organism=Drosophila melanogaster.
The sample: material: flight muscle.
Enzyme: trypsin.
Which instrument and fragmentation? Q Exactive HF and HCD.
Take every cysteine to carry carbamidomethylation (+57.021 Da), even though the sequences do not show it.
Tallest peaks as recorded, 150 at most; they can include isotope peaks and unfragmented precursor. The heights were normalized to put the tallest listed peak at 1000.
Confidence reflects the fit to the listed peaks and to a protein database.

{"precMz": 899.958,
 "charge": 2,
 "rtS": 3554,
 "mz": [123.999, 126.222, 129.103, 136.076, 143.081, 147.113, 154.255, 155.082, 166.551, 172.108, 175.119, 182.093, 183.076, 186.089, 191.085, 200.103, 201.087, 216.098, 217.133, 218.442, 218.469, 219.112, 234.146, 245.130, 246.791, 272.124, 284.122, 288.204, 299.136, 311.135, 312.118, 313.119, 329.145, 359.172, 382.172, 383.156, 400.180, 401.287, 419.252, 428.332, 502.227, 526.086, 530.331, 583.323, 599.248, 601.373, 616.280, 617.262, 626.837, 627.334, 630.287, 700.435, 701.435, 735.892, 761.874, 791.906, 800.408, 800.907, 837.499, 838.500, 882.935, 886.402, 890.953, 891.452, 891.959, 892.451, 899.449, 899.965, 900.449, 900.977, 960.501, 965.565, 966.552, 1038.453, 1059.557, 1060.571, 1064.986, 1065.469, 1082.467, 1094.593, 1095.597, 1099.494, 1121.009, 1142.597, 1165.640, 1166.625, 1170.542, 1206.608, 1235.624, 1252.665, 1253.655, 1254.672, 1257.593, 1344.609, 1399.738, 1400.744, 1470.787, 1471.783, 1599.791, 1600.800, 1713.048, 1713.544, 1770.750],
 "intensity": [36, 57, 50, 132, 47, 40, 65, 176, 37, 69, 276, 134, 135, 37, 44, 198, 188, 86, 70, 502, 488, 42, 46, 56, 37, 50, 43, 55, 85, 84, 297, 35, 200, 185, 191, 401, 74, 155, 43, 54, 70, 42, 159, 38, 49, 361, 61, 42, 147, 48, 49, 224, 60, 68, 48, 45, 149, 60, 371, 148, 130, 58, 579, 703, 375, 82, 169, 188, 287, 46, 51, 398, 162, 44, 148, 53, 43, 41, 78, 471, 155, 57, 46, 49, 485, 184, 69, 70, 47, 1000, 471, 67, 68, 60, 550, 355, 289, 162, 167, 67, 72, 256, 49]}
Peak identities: 175.12 (y1), 288.20 (y2), 401.29 (y3), 530.33 (y4), 601.37 (y5), 700.44 (y6), 837.50 (y7), 965.57 (y8), 1094.59 (y9), 1165.64 (y10), 583.32 (y10(2+)), 1252.67 (y11), 626.84 (y11(2+)), 1399.74 (y12), 1470.79 (y13), 735.89 (y13(2+)), 1599.79 (y14), 800.41 (y14(2+)), 200.10 (b2), 329.15 (b3), 400.18 (b4), 1099.49 (b10), 1235.62 (y11-NH3), 791.91 (y14-NH3(2+)), 182.09 (b2-H2O), 183.08 (b2-NH3), 311.14 (b3-H2O), 312.12 (b3-NH3), 382.17 (b4-H2O), 383.16 (b4-NH3), 616.28 (b6-H2O), 617.26 (b6-NH3), 1082.47 (b10-NH3), 172.11 (a2), 890.95 (p-H2O(2+)), 891.45 (p-NH3(2+)), 899.97 (p(2+)), 201.09 (int AE), 219.11 (int AF), 272.12 (int AEA), 313.12 (b3-NH3 13C), 627.33 (y11(2+) 13C), 701.44 (y6 13C), 800.91 (y14(2+) 13C), 838.50 (y7 13C), 891.96 (p-NH3(2+) 13C), 1095.60 (y9 13C), 1400.74 (y12 13C), 1471.78 (y13 13C), 1600.80 (y14 13C)
Likeliest peptide: QAEAFSAEQHVAEILR
Confidence: confident, 99%
Modifications: none
Molecular formula: C78H123N23O26
Calculated mass: 1797.9010 Da
Protein match: Isoform B of Pyruvate dehydrogenase E1 component subunit beta, mitochondrial (Pdhb, Q7K5K3-2)
Protein's organism: Drosophila melanogaster
Precursor neutral mass: 1797.901 Da
Stretches of unproven order: Q1-A2